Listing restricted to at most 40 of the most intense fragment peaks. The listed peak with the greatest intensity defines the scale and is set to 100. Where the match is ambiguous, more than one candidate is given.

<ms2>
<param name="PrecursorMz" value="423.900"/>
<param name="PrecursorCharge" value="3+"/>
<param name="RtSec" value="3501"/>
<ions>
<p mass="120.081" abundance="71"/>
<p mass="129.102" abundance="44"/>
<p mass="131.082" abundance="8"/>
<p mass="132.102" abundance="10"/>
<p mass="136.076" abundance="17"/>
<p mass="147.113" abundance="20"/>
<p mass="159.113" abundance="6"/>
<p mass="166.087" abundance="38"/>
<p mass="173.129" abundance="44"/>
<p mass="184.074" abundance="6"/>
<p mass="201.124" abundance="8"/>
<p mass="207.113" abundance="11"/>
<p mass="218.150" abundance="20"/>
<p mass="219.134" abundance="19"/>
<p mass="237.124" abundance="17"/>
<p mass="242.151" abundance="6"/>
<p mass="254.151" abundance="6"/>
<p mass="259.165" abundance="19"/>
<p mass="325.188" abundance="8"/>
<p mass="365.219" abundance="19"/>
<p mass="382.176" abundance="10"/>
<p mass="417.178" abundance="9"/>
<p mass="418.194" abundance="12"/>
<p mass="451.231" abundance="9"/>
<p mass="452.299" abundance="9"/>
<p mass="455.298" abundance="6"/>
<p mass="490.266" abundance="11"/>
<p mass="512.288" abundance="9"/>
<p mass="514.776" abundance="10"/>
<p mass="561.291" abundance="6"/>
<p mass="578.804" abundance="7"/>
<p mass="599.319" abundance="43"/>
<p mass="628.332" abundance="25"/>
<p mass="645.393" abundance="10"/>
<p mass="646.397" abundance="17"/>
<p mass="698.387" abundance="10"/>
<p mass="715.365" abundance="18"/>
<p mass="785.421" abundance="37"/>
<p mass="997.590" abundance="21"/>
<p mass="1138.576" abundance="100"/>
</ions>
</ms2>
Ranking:
1. IQDKSVSFFAK (very high)
Molecular formula: C59H92N14O17; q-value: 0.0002; Precursor neutral mass: 1268.678 Da; Residues the ladder does not order: D3-K4
Assigned peaks:
  120.081 imm F
  129.102 y1-H2O
  147.113 y1
  201.124 y2-NH3
  218.150 y2
  242.151 b2
  365.219 y3
  382.176 internal SFF
  512.288 y4
  514.776 y9^2+
  578.804 y10^2+
  599.319 y5
  698.387 y6
  785.421 y7

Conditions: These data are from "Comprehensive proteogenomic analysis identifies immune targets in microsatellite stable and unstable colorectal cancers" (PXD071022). Organism(s): Homo sapiens. Sample details: material: primary tumor tissue (colon); clinical group: colorectal adenocarcinoma; extract: HLA class I peptides (W6/32 immunoprecipitation). Proteolytic digestion was not part of the sample preparation. These spectra were measured on Orbitrap Ascend.